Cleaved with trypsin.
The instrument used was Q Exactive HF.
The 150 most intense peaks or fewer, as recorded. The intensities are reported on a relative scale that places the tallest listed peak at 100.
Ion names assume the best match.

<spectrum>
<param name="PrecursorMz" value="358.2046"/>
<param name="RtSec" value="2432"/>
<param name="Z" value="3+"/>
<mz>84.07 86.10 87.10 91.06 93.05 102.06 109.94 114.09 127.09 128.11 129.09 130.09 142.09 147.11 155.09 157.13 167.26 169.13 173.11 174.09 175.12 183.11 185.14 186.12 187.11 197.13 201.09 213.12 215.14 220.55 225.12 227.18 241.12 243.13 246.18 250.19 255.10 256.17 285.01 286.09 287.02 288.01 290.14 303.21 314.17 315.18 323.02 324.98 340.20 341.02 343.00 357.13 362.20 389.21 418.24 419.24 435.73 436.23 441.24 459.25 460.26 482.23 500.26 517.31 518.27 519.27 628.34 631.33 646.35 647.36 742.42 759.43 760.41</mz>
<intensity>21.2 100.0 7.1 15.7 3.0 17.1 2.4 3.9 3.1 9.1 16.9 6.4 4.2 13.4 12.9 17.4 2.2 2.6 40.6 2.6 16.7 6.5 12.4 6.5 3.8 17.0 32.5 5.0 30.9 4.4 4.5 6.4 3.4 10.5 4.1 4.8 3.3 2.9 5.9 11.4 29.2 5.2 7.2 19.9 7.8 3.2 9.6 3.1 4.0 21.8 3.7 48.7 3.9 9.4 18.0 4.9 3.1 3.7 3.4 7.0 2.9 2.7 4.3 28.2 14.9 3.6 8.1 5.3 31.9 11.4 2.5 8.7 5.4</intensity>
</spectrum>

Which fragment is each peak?
147.11: y1+ +K; 303.21: y2+ +R; 418.24: y3+ +N[Deamidated]; 517.31: y4+ +V; 646.35: y5+ +E; 759.43: y6+ +I; 314.17: b3+ +LAE; 130.09: y1-NH3+; 628.34: y5-H2O+; 742.42: y6-NH3+; 435.73: y7-H2O++; 436.23: y7-NH3++; 157.13: a2+; 86.10: L/I immonium; 102.06: E immonium; 87.10: L/I immonium 13C; 315.18: b3+ 13C; 419.24: y3+ 13C

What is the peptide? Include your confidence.
#1 LAEIEVN[Deamidated]RK (98%)

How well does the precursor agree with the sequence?
-0.4 ppm, based on a calculated m/z of 358.2048.